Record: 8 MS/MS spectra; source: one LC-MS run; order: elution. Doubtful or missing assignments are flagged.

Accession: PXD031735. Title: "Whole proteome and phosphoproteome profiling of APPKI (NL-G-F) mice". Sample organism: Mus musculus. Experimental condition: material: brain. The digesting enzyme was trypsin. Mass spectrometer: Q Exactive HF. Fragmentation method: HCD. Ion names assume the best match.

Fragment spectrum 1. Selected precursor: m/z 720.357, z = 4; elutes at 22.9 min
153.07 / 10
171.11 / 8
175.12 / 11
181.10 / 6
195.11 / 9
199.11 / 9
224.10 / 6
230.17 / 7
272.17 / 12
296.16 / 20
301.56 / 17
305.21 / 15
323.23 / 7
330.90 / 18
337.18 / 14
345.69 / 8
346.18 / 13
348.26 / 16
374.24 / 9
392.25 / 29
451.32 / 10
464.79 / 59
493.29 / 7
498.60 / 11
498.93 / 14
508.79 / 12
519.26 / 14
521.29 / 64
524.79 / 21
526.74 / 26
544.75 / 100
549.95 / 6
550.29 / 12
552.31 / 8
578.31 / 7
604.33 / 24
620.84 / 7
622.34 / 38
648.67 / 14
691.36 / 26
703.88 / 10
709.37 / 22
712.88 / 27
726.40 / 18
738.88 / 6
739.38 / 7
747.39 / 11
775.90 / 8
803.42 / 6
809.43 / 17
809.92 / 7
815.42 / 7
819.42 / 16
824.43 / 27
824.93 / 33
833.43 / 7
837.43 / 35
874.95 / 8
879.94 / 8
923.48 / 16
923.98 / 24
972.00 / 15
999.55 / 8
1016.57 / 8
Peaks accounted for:
y1	175.12
y2	272.17
y9	1016.57
y9++	508.79
y10++	552.31
y11++	620.84
y13++	712.88
b1	392.25
b2	521.29
b3	622.34
b4	709.37
b5	837.43
y9-NH3	999.55
y13-H2O++	703.88
y14-H3PO4++	747.39
y15-H3PO4++	775.90
y16-H3PO4++	824.43
y17-H3PO4++	874.95
y18-H3PO4++	923.48
y19-H3PO4++	972.00
b3-H2O	604.33
b4-H2O	691.36
b5-H2O	819.42
a2	493.29
a5	809.43
int. PT-CO	171.11
int. PT-H2O	181.10
int. PP	195.11
int. PT	199.11
int. PPT	296.16
cleaved tag	305.21
y16-H3PO4++ iso1	824.93
y18-H3PO4++ iso1	923.98
Match: [TMTpro]-SETSQPPTPGS[Phospho]PSHSPLHSGPRPR at M+1 (strong, 85%); [TMTpro]-SETSQPPTPGSPS[Phospho]HSPLHSGPRPR at M+1 (very weak, 15%)
Same sequence; the site is what is uncertain.

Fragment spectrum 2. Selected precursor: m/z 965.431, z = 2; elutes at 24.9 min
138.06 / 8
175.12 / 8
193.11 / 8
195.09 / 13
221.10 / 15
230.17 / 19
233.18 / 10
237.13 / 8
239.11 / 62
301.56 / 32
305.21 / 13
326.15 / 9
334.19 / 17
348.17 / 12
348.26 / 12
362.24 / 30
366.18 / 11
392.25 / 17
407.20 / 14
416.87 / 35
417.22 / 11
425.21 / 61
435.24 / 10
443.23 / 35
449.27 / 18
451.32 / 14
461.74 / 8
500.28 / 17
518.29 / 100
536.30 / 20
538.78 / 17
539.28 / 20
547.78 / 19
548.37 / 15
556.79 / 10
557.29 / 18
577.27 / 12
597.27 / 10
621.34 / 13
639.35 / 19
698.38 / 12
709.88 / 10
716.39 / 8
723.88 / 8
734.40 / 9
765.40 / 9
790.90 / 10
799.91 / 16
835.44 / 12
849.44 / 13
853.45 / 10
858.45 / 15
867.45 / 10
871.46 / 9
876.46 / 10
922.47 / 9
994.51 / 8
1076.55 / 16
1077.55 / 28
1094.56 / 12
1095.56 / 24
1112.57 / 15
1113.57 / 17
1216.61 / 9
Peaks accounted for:
b1	362.24
b2	449.27
b3	536.30
b5	734.40
b6	871.46
y4-H3PO4	425.21
y6-H3PO4	621.34
b3-H2O	518.29
b5-H2O	716.39
b6-H2O	853.45
b9-H3PO4	1112.57
b9-H3PO4++	556.79
int. THS	326.15
int. PVH	334.19
int. PVHT	435.24
cleaved tag	305.21
b9-H3PO4++ iso1	557.29
b9-H3PO4 iso1	1113.57
Match: [TMTpro]-GSSPTHSAT[Phospho]PVHTS[Phospho]V at M+1 (very weak, 35%); [TMTpro]-GSSPTHSAT[Phospho]PVHT[Phospho]SV at M+1 (very weak, 25%); [TMTpro]-GSSPTHS[Phospho]ATPVHTS[Phospho]V at M+1 (very weak, 15%); [TMTpro]-GSSPTHS[Phospho]ATPVHT[Phospho]SV at M+1 (very weak, 10%)
Same sequence; the site is what is uncertain.

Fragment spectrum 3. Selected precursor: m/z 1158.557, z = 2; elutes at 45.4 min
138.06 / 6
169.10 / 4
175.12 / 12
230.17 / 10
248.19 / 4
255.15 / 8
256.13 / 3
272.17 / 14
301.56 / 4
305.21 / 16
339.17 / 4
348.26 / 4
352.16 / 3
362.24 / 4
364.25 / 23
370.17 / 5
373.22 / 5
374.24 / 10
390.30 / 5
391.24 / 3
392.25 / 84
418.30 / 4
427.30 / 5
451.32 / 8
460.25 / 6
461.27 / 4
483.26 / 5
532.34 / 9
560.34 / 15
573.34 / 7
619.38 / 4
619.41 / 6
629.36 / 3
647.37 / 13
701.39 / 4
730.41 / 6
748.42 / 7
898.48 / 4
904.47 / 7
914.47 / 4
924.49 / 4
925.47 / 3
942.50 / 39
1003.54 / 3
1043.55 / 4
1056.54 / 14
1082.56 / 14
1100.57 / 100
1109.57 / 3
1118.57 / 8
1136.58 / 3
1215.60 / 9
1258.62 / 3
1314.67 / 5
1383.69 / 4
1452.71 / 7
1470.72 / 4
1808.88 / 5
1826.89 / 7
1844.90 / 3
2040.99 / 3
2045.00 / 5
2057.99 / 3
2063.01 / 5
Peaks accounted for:
y1	175.12
y2	272.17
y3	373.22
y4	460.25
y5	573.34
y6	701.39
y9	942.50
y10	1043.55
y11	1100.57
y12	1215.60
y13	1314.67
b1	392.25
b3	560.34
b4	647.37
b5	748.42
y2-NH3	255.15
y9-H2O	924.49
y9-NH3	925.47
y11-H2O	1082.56
y14-H3PO4	1383.69
y15-H3PO4	1470.72
y19-H3PO4	1826.89
b4-H2O	629.36
b5-H2O	730.41
b7-H3PO4	904.47
b8-H3PO4	1003.54
b9-H3PO4	1118.57
a1	364.25
a3	532.34
a4	619.38
prec-H3PO4++	1109.57
int. PA	169.10
int. PAS	256.13
int. PGSQ	370.17
int. PGSQL	483.26
cleaved tag	305.21
Match: [TMTpro]-SPASTSS[Phospho]VN[Deamidated]GTPGSQLSTPR (strong, 90%)

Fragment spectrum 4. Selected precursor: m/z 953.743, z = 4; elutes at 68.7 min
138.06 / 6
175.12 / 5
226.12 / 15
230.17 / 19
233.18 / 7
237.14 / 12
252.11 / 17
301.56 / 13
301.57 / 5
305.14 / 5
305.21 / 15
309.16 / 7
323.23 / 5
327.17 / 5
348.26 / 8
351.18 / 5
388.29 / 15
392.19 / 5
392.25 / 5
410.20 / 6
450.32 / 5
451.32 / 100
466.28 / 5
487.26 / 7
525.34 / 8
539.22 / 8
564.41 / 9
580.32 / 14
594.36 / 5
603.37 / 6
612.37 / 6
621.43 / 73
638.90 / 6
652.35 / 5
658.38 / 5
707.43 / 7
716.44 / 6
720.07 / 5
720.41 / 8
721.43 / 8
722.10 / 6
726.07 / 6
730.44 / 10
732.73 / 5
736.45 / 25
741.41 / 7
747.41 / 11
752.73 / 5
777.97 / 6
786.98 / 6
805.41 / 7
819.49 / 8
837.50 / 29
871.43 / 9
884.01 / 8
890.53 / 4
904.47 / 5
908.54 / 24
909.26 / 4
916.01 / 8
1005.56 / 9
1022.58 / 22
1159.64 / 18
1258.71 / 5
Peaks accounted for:
y1	451.32
y2	564.41
y3	621.43
y4	736.45
y5	837.50
y6	908.54
y7	1022.58
y8	1159.64
y8++	580.32
y9	1258.71
y5-H2O	819.49
y6-H2O	890.53
y7-NH3	1005.56
b4-H3PO4++	525.34
b6-H3PO4++	612.37
b6-H2O++	652.35
b8-H3PO4++	730.44
b9-H3PO4++	786.98
int. PQ	226.12
int. VH	237.14
int. HN	252.11
int. VHN	351.18
cleaved tag	305.21
Match: [TMTpro]-RK[TMTpro]SS[Phospho]SSVHLM[Oxidation]EPQT[Phospho]TVVHNATDGIK[TMTpro] at M+1 (very weak, 30%); [TMTpro]-RK[TMTpro]SS[Phospho]SSVHLM[Oxidation]EPQTT[Phospho]VVHNATDGIK[TMTpro] at M+1 (very weak, 25%); [TMTpro]-RK[TMTpro]S[Phospho]SSSVHLM[Oxidation]EPQT[Phospho]TVVHNATDGIK[TMTpro] at M+1 (very weak, 20%); [TMTpro]-RK[TMTpro]S[Phospho]SSSVHLM[Oxidation]EPQTT[Phospho]VVHNATDGIK[TMTpro] at M+1 (very weak, 15%)
Same sequence; the site is what is uncertain.

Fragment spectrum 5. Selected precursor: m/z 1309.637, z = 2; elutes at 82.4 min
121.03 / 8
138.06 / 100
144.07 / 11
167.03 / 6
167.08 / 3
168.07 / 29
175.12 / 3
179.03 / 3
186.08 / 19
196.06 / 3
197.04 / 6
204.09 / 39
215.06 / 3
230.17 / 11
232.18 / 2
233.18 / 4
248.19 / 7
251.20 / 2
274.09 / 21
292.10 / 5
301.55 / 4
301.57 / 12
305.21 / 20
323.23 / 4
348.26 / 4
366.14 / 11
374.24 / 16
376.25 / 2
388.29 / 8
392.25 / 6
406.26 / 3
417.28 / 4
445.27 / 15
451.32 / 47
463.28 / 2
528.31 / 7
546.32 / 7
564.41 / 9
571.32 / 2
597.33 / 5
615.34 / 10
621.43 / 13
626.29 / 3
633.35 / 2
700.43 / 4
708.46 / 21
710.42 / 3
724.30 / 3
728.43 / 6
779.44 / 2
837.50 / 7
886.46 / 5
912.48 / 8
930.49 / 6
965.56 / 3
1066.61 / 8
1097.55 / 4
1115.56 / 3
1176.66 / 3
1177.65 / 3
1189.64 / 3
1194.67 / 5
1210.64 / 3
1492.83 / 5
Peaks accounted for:
y1	451.32
y2	564.41
y3	621.43
y4	708.46
y5	837.50
y6	965.56
y7	1066.61
y8	1194.67
y12	1492.83
b1	392.25
b2	463.28
y8-H2O	1176.66
y8-NH3	1177.65
b2-H2O	445.27
b3-H2O	546.32
b4-H3PO4	633.35
cleaved tag	305.21
Match: [TMTpro]-SATS[Phospho]LS[Phospho]N[Deamidated]GGAIQTQESGIK[TMTpro] (weak, 60%); [TMTpro]-SAT[Phospho]SLS[Phospho]NGGAIQTQESGIK[TMTpro] at M+1 (very weak, 15%); [TMTpro]-S[Phospho]ATSLS[Phospho]NGGAIQTQESGIK[TMTpro] at M+1 (very weak, 10%)

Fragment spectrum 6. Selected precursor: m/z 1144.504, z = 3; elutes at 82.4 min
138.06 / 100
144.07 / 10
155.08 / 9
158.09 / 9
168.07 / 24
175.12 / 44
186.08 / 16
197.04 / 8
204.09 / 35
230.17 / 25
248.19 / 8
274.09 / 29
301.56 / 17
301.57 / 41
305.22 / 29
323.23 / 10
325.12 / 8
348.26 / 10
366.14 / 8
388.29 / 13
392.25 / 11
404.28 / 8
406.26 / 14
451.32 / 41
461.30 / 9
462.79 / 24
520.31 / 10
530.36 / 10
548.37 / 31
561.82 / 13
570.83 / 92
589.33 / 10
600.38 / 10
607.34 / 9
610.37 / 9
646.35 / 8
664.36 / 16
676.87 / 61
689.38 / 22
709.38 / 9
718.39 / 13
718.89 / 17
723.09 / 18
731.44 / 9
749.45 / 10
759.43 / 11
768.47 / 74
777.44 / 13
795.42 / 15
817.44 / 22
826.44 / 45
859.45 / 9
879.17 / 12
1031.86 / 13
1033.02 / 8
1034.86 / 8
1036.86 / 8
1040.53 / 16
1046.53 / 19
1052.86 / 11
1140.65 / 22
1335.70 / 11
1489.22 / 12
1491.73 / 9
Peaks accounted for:
y1	175.12
y5	600.38
y7	768.47
y8++	462.79
y10	1140.65
y10++	570.83
y12++	676.87
b1	406.26
b2	520.31
b3	607.34
b4	664.36
b5	777.44
y1-NH3	158.09
y10-H2O++	561.82
y12-NH3	1335.70
y13-H3PO4++	718.39
y15-H3PO4++	817.44
y20-H3PO4++	1033.02
b3-H2O	589.33
b4-H2O	646.35
b5-H2O	759.43
a5	749.45
cleaved tag	305.22
y13-H3PO4++ iso1	718.89
Match: [TMTpro]-TNSGIS[Phospho]S[Phospho]ASGGSTEPTT[Phospho]PDSERPAQALLR (very weak, 30%); [TMTpro]-TNSGIS[Phospho]SAS[Phospho]GGSTEPTT[Phospho]PDSERPAQALLR (very weak, 30%); [TMTpro]-TNSGISS[Phospho]AS[Phospho]GGSTEPTT[Phospho]PDSERPAQALLR (very weak, 10%)
Same sequence; the site is what is uncertain.

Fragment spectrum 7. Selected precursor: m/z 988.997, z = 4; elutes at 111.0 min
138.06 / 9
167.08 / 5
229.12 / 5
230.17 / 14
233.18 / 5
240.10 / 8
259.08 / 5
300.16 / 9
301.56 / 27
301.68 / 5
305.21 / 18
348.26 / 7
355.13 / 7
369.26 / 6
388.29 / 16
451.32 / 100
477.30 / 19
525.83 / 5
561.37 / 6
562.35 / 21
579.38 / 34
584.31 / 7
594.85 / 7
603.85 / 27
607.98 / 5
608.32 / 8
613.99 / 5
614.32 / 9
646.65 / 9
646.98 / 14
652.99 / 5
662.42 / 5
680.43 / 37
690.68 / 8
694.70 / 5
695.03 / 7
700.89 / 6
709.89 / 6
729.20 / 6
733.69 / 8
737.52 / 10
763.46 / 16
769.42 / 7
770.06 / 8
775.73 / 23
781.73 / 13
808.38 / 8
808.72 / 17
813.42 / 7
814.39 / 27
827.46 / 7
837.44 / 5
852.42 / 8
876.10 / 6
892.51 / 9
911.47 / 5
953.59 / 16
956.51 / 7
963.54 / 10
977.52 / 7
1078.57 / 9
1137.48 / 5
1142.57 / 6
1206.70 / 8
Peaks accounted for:
y1	451.32
y2	579.38
y3	680.43
y4	827.46
y5	956.51
y7	1142.57
y12++	813.42
b1	737.52
b1++	369.26
b3	953.59
b3++	477.30
b4++	525.83
b17+++	814.39
y2-H2O	561.37
y2-NH3	562.35
y3-H2O	662.42
y4-CH4SO	763.46
y5-CH4SO	892.51
y6-CH4SO	963.54
y7-CH4SO	1078.57
b6-H3PO4	1206.70
b6-H3PO4++	603.85
b8-H3PO4++	709.89
int. DL	229.12
int. DLA	300.16
cleaved tag	305.21
Match: [TMTpro]-K[TMTpro]SEPSS[Phospho]PDHGSSAIEQDLAALDAEM[Oxidation]TQK[TMTpro] at M+2 (moderate, 75%); [TMTpro]-K[TMTpro]SEPS[Phospho]SPDHGSSAIEQDLAALDAEM[Oxidation]TQK[TMTpro] at M+2 (very weak, 15%)
Same sequence; the site is what is uncertain.

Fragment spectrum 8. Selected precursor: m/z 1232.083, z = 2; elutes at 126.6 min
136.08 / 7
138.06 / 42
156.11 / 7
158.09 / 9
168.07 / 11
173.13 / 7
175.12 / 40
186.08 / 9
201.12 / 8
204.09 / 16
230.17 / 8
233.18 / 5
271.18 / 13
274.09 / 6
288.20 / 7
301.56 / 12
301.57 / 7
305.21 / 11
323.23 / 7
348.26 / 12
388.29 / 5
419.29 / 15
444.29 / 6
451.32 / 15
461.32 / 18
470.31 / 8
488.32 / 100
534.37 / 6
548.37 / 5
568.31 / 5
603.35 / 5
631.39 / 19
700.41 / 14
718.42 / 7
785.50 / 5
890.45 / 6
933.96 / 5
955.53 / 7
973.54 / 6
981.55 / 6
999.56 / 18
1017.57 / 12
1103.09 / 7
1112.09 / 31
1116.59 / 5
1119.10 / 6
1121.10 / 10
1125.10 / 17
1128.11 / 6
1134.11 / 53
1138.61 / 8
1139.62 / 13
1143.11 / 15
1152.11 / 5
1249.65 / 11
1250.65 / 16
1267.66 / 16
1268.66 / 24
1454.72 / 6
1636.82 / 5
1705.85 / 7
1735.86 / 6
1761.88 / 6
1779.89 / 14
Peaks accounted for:
y1	175.12
y2	288.20
y4	488.32
y5	603.35
y10	1138.61
y11	1267.66
b1	461.32
y1-NH3	158.09
y2-NH3	271.18
y4-H2O	470.31
y11-H2O	1249.65
b3-H3PO4	631.39
a2	534.37
Y immonium	136.08
cleaved tag	305.21
y10 iso1	1139.62
y11-H2O iso1	1250.65
y11 iso1	1268.66
Match: [TMTpro]-RTS[Phospho]S[Phospho]IADEGTYTLDSILR at M+1 (weak, 40%); [TMTpro]-RTS[Phospho]SIADEGT[Phospho]YTLDSILR at M+1 (very weak, 10%); [TMTpro]-RTS[Phospho]SIADEGTYT[Phospho]LDSILR at M+1 (very weak, 10%); [TMTpro]-RT[Phospho]SS[Phospho]IADEGTYTLDSILR at M+1 (very weak, 10%)
Same sequence; the site is what is uncertain.